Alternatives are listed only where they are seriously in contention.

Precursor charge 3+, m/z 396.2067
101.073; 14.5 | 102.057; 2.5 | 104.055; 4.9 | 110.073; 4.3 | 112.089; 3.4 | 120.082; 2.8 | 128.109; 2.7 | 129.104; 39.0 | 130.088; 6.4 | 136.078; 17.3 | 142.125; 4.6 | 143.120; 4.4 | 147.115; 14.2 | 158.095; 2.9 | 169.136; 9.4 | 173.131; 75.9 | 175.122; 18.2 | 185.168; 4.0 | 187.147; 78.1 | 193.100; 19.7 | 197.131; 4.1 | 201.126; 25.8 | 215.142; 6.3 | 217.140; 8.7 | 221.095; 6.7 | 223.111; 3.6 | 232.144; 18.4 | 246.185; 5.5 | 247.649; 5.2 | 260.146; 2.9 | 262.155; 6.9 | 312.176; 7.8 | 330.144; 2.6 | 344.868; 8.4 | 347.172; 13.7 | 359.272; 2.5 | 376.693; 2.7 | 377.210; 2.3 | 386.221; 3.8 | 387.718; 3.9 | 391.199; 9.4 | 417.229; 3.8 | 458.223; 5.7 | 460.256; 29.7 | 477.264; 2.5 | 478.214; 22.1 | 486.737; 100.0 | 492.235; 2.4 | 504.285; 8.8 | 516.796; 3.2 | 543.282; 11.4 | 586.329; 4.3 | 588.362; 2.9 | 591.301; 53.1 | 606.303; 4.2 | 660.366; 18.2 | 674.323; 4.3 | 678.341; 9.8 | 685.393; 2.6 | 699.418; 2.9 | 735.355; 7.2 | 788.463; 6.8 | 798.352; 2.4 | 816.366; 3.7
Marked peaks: 175.122 is y1 +R; 247.649 is y3 2+ +YR; 376.693 is y5 2+ +EE; 458.223 is y6 2+ +Y; 486.737 is y7 2+ +G; 543.282 is y8 2+ +I; 215.142 is b2 +TI; 158.095 is y1-NH3; 477.264 is y3-NH3; 606.303 is y4-NH3; 735.355 is y5-NH3; 197.131 is b2-H2O; 187.147 is a2; 102.057 is Imm-E; 112.089 is Imm-R-NH3; 136.078 is Imm-Y
Peptide: TIGYEEYRR [secure, 99%]
Monoisotopic mass: 1185.5778 Da | Protein: ABC transporter ATP-binding protein (yclH, A0A1D2LP82) | Location: 73-81 | Organism: Brochothrix thermosphacta | Precursor neutral mass: 1185.598 Da | Residues whose order the peaks leave open: Y7-R8

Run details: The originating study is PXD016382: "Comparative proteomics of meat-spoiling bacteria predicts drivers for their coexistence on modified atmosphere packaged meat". Sample conditions: material: bacterial cells; medium: meat simulation medium; time: exponential growth phase. Digest: trypsin. Mass spectrometer Q Exactive HF-X, fragmentation HCD.